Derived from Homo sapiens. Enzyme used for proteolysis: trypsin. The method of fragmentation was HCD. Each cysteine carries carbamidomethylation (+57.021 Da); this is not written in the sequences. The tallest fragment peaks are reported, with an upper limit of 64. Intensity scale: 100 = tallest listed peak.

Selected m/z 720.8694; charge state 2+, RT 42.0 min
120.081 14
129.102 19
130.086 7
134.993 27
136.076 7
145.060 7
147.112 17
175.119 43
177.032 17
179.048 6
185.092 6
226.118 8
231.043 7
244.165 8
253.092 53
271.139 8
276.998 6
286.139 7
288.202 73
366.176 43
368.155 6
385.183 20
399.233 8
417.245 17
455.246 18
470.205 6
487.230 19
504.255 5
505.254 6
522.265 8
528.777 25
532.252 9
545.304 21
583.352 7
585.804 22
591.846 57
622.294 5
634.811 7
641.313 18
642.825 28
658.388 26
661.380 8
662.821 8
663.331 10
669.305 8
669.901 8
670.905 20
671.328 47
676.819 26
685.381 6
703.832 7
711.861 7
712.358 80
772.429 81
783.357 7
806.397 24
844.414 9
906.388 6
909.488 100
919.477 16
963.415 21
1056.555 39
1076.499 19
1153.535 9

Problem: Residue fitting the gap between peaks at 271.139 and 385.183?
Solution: The observed gap, 114.044, agrees with the residue mass of asparagine (N), 114.043.

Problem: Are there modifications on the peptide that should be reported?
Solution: No, none to report.

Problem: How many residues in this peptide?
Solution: It has 12 residues.

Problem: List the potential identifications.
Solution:
1. VGNNFHNLQEIR, 99%

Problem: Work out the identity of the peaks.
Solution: y1 = 175.119; y2 = 288.202; y3 = 417.245; y4 = 545.304; y5 = 658.388; y6 = 772.429; y7 = 909.488; y7²⁺ = 455.246; y8 = 1056.555; y8²⁺ = 528.777; y9²⁺ = 585.804; y10²⁺ = 642.825; b3 = 271.139; b4 = 385.183; b5 = 532.252; b6 = 669.305; b7 = 783.357; b10 = 1153.535; y3-H2O = 399.233; y11-NH3²⁺ = 662.821; b4-NH3 = 368.155; a2 = 129.102; a5 = 504.255; a6 = 641.313; parent-H2O²⁺ = 711.861; parent-NH3²⁺ = 712.358; immonium F = 120.081

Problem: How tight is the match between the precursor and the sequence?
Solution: Compared with the calculated m/z (720.8708), the error amounts to -1.9 ppm.

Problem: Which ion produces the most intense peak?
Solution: Assignment for m/z 909.488: y7, i.e. the last 7 residues (HNLQEIR), charge 1+.